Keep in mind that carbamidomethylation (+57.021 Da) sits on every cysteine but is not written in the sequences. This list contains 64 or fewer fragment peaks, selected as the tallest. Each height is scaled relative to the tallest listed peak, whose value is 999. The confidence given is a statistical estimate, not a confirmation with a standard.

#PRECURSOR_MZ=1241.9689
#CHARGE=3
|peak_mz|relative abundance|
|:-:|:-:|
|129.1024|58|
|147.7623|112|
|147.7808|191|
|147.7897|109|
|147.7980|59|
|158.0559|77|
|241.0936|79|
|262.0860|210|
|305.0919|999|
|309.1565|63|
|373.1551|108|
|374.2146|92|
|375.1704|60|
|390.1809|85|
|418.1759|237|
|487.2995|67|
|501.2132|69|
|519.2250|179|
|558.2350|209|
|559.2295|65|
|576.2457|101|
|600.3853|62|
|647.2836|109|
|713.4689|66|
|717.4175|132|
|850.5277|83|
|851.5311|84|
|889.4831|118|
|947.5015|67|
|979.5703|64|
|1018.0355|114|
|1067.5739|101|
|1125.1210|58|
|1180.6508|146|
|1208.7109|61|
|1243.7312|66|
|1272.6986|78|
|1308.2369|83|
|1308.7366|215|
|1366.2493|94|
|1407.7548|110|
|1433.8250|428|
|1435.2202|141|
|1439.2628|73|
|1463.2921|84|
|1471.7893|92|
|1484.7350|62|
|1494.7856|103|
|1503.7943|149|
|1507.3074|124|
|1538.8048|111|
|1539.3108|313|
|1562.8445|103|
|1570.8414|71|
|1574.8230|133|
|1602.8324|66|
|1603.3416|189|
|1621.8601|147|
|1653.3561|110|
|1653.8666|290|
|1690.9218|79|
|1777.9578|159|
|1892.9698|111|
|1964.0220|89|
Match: unknown

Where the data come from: Sample source (organism): Borreliella burgdorferi. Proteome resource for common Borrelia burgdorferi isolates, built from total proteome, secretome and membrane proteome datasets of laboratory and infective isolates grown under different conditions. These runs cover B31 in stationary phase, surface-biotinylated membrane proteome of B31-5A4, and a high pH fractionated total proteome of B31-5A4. Sample details: run type: fraction series; strain: B31-5A4; extract: total proteome, high pH reversed-phase fractionation; fraction: fraction 5.